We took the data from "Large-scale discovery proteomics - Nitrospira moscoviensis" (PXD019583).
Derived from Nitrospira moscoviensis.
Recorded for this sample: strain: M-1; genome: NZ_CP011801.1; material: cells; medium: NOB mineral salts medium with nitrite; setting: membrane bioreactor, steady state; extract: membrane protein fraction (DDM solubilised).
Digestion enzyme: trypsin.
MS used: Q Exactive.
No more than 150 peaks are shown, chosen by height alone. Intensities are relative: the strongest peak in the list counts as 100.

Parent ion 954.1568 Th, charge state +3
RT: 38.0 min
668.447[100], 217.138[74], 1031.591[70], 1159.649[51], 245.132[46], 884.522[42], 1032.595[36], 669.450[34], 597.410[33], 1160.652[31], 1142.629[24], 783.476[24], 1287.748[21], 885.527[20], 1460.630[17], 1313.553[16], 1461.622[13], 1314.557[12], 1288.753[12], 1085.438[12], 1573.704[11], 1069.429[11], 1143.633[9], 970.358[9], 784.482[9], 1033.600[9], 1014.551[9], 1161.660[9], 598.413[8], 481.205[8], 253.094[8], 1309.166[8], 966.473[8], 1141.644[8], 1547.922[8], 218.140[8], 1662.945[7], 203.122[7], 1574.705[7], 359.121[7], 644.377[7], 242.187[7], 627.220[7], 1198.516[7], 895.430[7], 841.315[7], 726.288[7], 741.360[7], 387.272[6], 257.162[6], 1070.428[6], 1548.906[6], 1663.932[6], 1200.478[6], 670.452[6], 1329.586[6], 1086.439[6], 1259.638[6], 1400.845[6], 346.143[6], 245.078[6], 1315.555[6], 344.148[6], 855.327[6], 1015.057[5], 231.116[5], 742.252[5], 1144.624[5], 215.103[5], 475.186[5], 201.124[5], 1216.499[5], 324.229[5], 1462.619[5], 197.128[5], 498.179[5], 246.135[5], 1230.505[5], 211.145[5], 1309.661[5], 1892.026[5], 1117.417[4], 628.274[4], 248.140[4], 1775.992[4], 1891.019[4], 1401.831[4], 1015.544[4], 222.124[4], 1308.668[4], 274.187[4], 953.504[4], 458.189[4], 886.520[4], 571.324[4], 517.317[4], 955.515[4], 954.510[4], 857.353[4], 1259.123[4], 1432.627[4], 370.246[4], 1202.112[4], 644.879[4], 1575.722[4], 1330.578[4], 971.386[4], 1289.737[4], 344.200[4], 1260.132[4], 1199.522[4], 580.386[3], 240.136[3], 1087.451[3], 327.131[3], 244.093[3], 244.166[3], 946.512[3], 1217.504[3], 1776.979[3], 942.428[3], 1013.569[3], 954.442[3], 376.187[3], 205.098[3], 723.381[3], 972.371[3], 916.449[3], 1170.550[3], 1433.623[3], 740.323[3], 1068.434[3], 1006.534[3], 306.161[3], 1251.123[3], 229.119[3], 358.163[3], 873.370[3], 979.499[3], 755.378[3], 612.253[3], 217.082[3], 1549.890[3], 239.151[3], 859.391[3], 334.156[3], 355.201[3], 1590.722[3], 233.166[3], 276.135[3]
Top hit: IMVDENMHDIDFLKQFTDAPILVR
P(correct): 0.99
Modifications: none; Theoretical neutral mass: 2859.4299 Da; Precursor mass error: +6.5 ppm; Explained intensity: 78%; Bonds covered: 17 of 23; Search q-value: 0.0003; From protein: Putative Nitrite oxidoreductase, alpha subunit (NITMOv2_4538, A0A0K2GJY5); Measured neutral mass: 2859.449 Da; Order taken from the database: I1-M2, D4-M7, P20-I21, V23-R24
Fragment ions:
- 201.124: int(DI-CO)
- 203.122: int(MV-CO)
- 211.145: int(PI)
- 215.103: int(VD)
- 217.082: int(TD)
- 217.138: a2
- 218.140: a2+i
- 229.119: int(DI)
- 231.116: int(MV)
- 242.187: int(LK)
- 244.093: int(EN)
- 245.078: int(DE)
- 245.132: b2
- 246.135: b2+i
- 248.140: int(QF-CO)
- 253.094: int(HD)
- 257.162: y2-NH3
- 274.187: y2
- 276.135: int(QF)
- 324.229: int(PIL)
- 344.148: int(VDE)
- 344.200: b3
- 346.143: int(MVD)
- 359.121: int(DEN)
- 370.246: y3-NH3
- 376.187: int(IDF)
- 387.272: y3
- 458.189: int(VDEN)
- 475.186: int(MVDE)
- 481.205: int(HDID)
- 498.179: int(NMHD)
- 517.317: int(FLKQ)
- 571.324: y10-H2O²⁺
- 580.386: y5-NH3
- 597.410: y5
- 598.413: y5+i
- 644.377: y11²⁺
- 644.879: y11²⁺+i
- 668.447: y6
- 669.450: y6+i
- 670.452: y6+2i
- 783.476: y7
- 784.482: y7+i
- 884.522: y8
- 885.527: y8+i
- 1013.569: y9-H2O
- 1014.551: y17²⁺
- 1015.057: y17²⁺+i
- 1031.591: y9
- 1032.595: y9+i
- 1033.600: y9+2i
- 1085.438: b9
- 1086.439: b9+i
- 1087.451: b9+2i
- 1141.644: y10-H2O
- 1142.629: y10-NH3
- 1143.633: y10-NH3+i
- 1159.649: y10
- 1160.652: y10+i
- 1161.660: y10+2i
- 1198.516: b10
- 1199.522: b10+i
- 1259.123: y21²⁺
- 1287.748: y11
- 1288.753: y11+i
- 1308.668: y22²⁺
- 1309.166: y22²⁺+i
- 1309.661: y22²⁺+2i
- 1313.553: b11
- 1314.557: b11+i
- 1315.555: b11+2i
- 1400.845: y12
- 1432.627: a12
- 1433.623: a12+i
- 1460.630: b12
- 1461.622: b12+i
- 1462.619: b12+2i
- 1573.704: b13
- 1574.705: b13+i
- 1662.945: y14
- 1775.992: y15
- 1891.019: y16
- 1892.026: y16+i